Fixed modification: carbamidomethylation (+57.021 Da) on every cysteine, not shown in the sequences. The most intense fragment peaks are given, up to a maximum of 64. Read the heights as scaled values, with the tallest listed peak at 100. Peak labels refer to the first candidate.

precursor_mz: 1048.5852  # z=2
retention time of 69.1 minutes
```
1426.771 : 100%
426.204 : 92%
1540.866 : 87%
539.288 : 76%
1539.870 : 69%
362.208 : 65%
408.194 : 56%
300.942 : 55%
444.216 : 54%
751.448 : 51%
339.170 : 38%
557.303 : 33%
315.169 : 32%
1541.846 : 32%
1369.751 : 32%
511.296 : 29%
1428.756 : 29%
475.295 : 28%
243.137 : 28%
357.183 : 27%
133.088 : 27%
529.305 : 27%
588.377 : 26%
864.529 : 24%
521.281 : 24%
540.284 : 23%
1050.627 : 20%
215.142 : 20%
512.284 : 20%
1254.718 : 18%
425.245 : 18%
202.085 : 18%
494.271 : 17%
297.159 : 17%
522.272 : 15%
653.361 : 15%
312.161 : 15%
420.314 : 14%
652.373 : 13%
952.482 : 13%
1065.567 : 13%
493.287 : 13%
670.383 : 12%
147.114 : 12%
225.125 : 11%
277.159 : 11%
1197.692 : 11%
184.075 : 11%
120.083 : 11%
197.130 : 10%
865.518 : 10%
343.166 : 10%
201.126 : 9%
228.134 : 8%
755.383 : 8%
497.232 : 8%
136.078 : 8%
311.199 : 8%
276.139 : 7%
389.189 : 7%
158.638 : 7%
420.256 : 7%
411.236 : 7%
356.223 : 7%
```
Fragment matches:
147.114  y1 +K
362.208  y3 +SQ
475.295  y4 +I
588.377  y5 +L
751.448  y6 +Y
864.529  y7 +I
1050.627  y9 +SV
1197.692  y10 +F
1254.718  y11 +G
1369.751  y12 +N(+0.98)
1426.771  y13 +G
1539.870  y14 +I
243.137  b2 +EL
357.183  b3 +N
444.216  b4 +S
557.303  b5 +I
670.383  b6 +I
225.125  b2-H2O
339.170  b3-H2O
426.204  b4-H2O
539.288  b5-H2O
652.373  b6-H2O
653.361  b6-NH3
215.142  a2
529.305  a5
184.075  NS-H2O internal
201.126  SI internal
202.085  NS internal
277.159  IY internal
297.159  LNS-H2O internal
315.169  LNS internal
343.166  IGN(+0.98)G internal
120.083  imm(F)
136.078  imm(Y)
1540.866  y14 isotope
Possible identities: {"ELNSIIGN(+0.98)GFSVIYLISQK": 0.99}
Modified residues: deamidation on N8; Calculated monoisotopic mass: 2095.1201 Da; Share of listed intensity explained: 69%; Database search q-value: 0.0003; From protein: DNA polymerase III PolC-type (polC, A0AAW8RE42); Position in protein: 860-878; Precursor neutral mass: 2095.156 Da

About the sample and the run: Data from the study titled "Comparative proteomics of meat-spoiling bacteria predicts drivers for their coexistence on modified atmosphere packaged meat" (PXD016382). Recorded for this sample: material: bacterial cells; medium: meat simulation medium; time: exponential growth phase. Protein cleavage by trypsin. The fragmentation method was HCD, and the measurements were made on Q Exactive HF-X.